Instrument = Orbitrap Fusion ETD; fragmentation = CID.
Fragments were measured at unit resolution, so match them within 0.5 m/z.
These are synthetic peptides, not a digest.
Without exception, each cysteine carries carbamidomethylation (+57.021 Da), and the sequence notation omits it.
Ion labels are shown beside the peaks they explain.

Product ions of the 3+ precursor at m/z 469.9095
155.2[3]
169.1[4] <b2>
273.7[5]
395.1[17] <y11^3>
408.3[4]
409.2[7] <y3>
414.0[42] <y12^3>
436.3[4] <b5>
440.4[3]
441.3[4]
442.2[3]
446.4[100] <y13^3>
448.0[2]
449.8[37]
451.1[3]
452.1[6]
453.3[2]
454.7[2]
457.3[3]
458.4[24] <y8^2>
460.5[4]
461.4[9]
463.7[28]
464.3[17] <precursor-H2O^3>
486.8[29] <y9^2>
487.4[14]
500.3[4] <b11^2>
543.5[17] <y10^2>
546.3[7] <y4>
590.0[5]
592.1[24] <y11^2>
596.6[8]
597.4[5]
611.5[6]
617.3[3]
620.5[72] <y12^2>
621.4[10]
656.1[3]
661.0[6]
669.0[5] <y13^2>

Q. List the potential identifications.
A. APGPIGPNSAHFSR
Match confidence: very high, 99%

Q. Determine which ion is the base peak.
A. The peak at m/z 446.4 is y13^3: the last 13 residues (PGPIGPNSAHFSR), charge 3+.

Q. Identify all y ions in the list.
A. y3, y4, y8, y9, y10, y11, y12 and y13.

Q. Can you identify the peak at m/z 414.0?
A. m/z 414.0 = y12^3; the last 12 residues (GPIGPNSAHFSR), charge 3+.

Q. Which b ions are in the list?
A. b2, b5 and b11.